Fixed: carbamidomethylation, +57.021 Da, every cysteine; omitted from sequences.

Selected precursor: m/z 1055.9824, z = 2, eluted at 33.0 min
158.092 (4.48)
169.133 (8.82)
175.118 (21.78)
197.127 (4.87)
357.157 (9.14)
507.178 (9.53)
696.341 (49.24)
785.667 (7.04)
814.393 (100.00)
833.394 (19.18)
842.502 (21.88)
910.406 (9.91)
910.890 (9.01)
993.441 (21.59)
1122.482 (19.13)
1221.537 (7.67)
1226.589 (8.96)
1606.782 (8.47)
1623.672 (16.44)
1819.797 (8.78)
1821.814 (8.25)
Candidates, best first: {"YKPVCNQVECHPYFNR": "99%"}
Mass error: -0.5 ppm
Bond coverage: 8 of 15
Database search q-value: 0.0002
Observed mass: 2109.950 Da
Residues the ladder does not order: Y1-K2, P3-V4, C5-Q7, P12-N15
Explained peaks: 175.118 y1; 696.341 y5; 833.394 y6; 993.441 y7; 1122.482 y8; 1221.537 y9; 1623.672 y12; 1819.797 y14; 910.406 y14^2; 158.092 y1-NH3; 169.133 int PV-CO; 197.127 int PV; 357.157 int PVC

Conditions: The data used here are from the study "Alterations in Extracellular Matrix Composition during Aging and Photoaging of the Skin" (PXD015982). Organism(s): Homo sapiens. The study examines how intrinsic aging and photoaging change the proteomic composition of the human dermal extracellular matrix. Skin from six donors in two groups (likely young and aged) was sampled at the hip, the inner arm (sun-protected) and the forearm (sun-exposed). Each sample was split into sequential cellular, soluble ECM and insoluble ECM fractions, which were analysed separately. Sample details: material: skin, hip; extract: cellular fraction (NaCl/CHAPS). The digesting enzyme was trypsin. MS used: LTQ Orbitrap Velos.